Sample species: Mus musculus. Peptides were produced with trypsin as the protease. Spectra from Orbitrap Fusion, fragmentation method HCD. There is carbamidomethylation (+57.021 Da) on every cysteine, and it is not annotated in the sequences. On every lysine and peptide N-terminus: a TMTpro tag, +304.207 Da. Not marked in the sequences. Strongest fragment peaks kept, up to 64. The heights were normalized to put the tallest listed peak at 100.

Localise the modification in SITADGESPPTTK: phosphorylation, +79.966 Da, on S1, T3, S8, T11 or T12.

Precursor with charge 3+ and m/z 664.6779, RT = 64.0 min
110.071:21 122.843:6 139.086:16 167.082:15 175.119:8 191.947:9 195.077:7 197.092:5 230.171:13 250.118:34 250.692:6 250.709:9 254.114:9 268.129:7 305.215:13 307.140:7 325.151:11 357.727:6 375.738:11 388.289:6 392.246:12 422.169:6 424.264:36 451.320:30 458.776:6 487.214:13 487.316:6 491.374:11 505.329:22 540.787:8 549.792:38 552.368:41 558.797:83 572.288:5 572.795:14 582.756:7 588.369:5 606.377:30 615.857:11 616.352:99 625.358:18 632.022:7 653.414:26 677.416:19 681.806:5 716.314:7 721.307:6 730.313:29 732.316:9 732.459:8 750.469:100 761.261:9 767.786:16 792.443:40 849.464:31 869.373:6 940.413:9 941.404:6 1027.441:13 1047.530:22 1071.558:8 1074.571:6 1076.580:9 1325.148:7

The answer is S8, corresponding to SITADGES[Phospho]PPTTK. For y5(2+) at 424.264, y3 at 653.414 and y4 at 750.469, S8 gives a match and placement on T11 gives none. The observation of y5(2+) at 424.264, y2 at 552.368 and y4 at 750.469 is consistent with S8 and inconsistent with T12. b3 at 606.377, b5 at 792.443 and b6 at 849.464 can be explained by S8 but not by T3.

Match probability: 0.99
Peak labels:
  305.215 whole tag
  375.738 y4(2+)
  392.246 b1
  424.264 y5(2+)
  451.320 y1
  458.776 y6-H3PO4(2+)
  487.316 b2-H2O
  505.329 b2
  552.368 y2
  572.288 y7(2+)
  588.369 b3-H2O
  606.377 b3
  632.022 parent-H3PO4(3+)
  653.414 y3
  677.416 b4
  732.459 y4-H2O
  750.469 y4
  792.443 b5
  849.464 b6
  1047.530 b8-H3PO4